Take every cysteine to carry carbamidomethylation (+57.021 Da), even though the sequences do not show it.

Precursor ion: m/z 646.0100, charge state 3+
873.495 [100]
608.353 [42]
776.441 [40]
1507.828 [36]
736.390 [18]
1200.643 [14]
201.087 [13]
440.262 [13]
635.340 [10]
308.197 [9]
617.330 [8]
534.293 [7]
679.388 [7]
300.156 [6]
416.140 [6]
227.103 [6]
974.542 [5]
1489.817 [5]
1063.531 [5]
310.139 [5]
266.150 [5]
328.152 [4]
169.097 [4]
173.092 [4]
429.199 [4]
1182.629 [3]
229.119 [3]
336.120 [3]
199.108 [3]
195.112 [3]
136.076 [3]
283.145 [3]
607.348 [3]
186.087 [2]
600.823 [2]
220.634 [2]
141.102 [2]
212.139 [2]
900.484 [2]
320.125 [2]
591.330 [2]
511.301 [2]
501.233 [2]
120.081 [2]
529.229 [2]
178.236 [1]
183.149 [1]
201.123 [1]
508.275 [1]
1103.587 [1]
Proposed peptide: AEVEPPLPETPPAPAPAPR
Confidence: firm
Chemical formula: C88H138N22O27; From protein: protein kinase C (LOC113499200, A0A7E5W423); Residues: 323-341; Species: Trichoplusia ni; Precursor neutral mass: 1935.008 Da; Order taken from the database: A1-E2, P5-L7, P16-R19
Annotation:
  141.102 internal-PA-CO
  169.097 internal-PA
  173.092 a2
  195.112 internal-PP
  199.108 internal-TP
  201.087 b2
  201.123 internal-EV-CO
  220.634 y4++
  227.103 internal-EP
  229.119 internal-EV
  266.150 internal-PPA
  300.156 b3
  308.197 internal-PPL
  310.139 internal-PET-H2O
  328.152 internal-PET
  429.199 b4
  440.262 y4
  511.301 y5
  534.293 internal-PPLPE
  591.330 y6-NH3
  600.823 y12++
  608.353 y6
  635.340 internal-PPLPET
  679.388 y7
  736.390 b7
  776.441 y8
  873.495 y9
  974.542 y10
  1063.531 b10
  1103.587 y11
  1182.629 y12-H2O
  1200.643 y12
  1489.817 y15-H2O
  1507.828 y15

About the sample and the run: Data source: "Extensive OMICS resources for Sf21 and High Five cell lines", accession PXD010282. Organisms in this study: Spodoptera frugiperda and Trichoplusia ni. Experimental condition: strain: High Five; material: cells; extract: tryptic peptides, high pH reversed-phase prefractionated; method: MaxQuant Andromeda peak list, HCD FTMS. The proteins underwent trypsin digestion. Processing: isotope clusters collapsed and converted to charge 1; other peaks left as measured.